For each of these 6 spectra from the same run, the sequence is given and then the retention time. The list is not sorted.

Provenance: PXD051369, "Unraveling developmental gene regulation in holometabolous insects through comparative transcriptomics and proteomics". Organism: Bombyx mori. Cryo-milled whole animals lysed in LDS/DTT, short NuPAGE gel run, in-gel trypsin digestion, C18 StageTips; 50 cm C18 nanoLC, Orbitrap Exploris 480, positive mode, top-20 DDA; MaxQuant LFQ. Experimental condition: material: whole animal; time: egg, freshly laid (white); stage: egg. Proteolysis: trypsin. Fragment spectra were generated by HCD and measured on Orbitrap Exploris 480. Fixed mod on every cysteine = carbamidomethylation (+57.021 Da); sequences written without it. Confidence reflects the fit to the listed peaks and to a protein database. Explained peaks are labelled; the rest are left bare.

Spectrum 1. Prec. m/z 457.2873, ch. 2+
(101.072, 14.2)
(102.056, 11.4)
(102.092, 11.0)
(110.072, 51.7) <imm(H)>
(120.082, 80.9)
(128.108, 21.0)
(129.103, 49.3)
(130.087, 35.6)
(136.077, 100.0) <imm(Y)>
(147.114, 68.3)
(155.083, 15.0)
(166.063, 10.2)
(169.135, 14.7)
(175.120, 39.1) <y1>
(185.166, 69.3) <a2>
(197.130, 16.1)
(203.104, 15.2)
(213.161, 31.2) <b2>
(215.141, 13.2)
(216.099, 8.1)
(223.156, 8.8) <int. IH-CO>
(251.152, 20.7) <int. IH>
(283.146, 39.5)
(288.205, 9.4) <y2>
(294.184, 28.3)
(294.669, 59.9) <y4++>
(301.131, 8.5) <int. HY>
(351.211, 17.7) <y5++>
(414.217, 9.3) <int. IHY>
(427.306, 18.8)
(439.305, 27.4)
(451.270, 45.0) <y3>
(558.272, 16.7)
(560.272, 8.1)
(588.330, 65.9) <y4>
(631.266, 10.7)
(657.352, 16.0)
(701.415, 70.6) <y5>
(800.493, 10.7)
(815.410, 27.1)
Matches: {"LVIHYIR": 0.99}
RT: 57.4 min

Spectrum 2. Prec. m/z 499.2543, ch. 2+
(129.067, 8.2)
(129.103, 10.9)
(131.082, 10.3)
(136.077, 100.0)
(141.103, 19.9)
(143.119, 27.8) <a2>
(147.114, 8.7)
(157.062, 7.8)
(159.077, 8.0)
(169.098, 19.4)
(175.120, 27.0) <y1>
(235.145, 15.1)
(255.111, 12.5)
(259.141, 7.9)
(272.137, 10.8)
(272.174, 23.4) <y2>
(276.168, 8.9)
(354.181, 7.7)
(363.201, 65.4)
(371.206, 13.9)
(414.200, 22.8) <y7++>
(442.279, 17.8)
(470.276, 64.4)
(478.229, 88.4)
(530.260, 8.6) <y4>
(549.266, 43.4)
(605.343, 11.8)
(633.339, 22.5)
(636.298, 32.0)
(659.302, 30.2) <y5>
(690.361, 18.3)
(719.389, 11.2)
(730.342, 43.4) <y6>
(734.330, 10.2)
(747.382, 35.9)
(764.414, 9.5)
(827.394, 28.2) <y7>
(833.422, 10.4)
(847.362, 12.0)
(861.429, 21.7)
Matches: {"AVPAEEEPR": 0.99}
Likely interfering peptide: DRVVYGGNSADSTR (3+), giving b2 272.14, y2 276.17, y3 363.20, b3 371.21, b4 470.28, y4 478.23, y5 549.27, b5 633.34, y6 636.30, b6 690.36, b7 747.38, b8 861.43
RT: 30.5 min

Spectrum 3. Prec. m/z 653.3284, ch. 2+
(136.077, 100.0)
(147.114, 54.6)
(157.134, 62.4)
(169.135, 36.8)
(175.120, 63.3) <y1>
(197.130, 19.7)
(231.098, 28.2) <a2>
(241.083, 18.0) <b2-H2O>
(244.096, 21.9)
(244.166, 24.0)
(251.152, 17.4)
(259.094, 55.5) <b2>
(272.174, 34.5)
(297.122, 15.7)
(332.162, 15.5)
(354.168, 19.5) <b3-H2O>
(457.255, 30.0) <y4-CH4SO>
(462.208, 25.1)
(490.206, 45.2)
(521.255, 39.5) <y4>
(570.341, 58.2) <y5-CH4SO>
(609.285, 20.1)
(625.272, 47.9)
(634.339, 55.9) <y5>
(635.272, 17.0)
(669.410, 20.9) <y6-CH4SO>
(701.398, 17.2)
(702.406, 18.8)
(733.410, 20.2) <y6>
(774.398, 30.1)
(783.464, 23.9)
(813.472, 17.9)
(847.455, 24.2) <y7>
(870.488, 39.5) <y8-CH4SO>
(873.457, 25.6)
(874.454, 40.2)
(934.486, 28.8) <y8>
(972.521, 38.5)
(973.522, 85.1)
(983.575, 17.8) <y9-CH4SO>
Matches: {"EELSNVLAQM(+15.99)R": 0.99}
RT: 67.0 min

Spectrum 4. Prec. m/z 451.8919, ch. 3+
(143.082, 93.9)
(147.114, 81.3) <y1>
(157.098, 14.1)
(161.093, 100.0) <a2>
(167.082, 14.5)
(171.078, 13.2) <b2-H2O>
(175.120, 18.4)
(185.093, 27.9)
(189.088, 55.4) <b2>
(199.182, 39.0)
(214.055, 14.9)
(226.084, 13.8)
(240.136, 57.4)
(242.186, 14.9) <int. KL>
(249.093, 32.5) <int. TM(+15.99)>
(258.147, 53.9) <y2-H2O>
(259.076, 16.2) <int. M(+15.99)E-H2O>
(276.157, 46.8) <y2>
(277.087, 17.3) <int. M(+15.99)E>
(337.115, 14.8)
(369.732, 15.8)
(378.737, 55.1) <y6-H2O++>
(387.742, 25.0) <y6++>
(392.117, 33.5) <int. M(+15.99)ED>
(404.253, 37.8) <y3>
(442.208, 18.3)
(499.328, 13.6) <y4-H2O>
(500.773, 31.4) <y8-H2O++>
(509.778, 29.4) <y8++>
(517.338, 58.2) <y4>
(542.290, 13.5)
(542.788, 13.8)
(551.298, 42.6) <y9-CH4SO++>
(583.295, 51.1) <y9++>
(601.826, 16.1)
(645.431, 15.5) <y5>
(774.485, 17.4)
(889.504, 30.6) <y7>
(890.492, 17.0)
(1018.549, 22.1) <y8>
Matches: {"STM(+15.99)EDEKLKEK": 0.99}
RT: 16.9 min

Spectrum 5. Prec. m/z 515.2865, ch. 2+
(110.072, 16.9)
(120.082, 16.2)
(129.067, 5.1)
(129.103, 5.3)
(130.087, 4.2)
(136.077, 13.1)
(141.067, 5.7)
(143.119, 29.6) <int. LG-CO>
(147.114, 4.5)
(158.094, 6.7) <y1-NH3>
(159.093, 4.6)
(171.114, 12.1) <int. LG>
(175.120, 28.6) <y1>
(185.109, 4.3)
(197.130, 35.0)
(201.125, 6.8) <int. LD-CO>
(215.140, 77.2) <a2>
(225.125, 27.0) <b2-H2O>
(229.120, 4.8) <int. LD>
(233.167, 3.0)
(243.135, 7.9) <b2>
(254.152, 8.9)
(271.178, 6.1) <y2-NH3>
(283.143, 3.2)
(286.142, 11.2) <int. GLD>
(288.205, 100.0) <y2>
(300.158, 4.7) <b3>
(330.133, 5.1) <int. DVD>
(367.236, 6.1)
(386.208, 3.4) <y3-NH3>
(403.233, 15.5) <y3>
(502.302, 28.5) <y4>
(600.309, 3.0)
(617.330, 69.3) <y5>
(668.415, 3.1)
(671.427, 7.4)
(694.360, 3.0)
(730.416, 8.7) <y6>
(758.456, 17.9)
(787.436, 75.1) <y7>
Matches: {"ELGLDVDLR": 0.99}
RT: 88.3 min

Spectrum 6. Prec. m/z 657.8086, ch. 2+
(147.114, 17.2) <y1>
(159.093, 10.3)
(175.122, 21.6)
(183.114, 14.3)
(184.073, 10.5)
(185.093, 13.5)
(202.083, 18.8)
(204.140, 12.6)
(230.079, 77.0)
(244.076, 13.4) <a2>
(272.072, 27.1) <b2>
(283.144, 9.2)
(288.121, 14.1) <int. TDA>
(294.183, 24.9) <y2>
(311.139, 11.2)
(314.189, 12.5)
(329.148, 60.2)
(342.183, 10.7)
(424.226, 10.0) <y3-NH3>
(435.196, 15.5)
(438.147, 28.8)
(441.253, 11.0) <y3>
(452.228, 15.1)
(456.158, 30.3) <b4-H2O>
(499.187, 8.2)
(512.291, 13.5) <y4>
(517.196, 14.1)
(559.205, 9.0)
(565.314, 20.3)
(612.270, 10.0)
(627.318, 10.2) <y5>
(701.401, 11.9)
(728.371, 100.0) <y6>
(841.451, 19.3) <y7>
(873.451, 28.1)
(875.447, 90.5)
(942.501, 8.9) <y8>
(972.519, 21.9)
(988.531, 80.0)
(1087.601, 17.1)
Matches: {"(-17.03)-QCTTITDAFFK": 0.99}
RT: 107.8 min